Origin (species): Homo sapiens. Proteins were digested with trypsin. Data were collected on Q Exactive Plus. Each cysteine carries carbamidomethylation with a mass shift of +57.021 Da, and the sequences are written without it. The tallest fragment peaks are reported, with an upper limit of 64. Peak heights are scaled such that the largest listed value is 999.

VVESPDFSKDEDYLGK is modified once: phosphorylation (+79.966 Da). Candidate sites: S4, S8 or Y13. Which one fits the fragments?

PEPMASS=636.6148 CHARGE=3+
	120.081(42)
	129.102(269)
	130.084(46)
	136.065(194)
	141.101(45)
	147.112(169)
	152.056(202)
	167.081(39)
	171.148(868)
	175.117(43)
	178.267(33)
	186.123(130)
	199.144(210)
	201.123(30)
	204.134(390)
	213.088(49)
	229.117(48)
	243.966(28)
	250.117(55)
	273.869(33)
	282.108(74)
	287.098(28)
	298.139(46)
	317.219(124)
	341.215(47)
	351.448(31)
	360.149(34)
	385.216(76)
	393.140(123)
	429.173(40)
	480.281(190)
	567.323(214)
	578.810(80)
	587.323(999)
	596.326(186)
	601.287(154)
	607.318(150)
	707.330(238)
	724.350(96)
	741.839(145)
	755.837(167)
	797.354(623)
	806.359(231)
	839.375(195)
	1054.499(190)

It is on S4, making the peptide VVES[Phospho]PDFSKDEDYLGK. S4, not S8, is consistent with y10++ at 601.287 and y9+ at 1054.499. When tested against y12++ at 707.330, y7+ at 839.375 and y9+ at 1054.499, the placement at S4 holds and the placement at Y13 does not.

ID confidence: confident
Marked peaks:
Imm-F 120.081
y1-H2O+ 129.102
y1+ 147.112
a2+ 171.148
y2-H2O+ 186.123
b2+ 199.144
internal-VE-CO 201.123
y2+ 204.134
internal-PD 213.088
internal-VE 229.117
y3+ 317.219
y4+ 480.281
y10++ 601.287
y12++ 707.330
y6+ 724.350
y13-H3PO4++ 741.839
y14-H3PO4++ 806.359
y7+ 839.375
y9+ 1054.499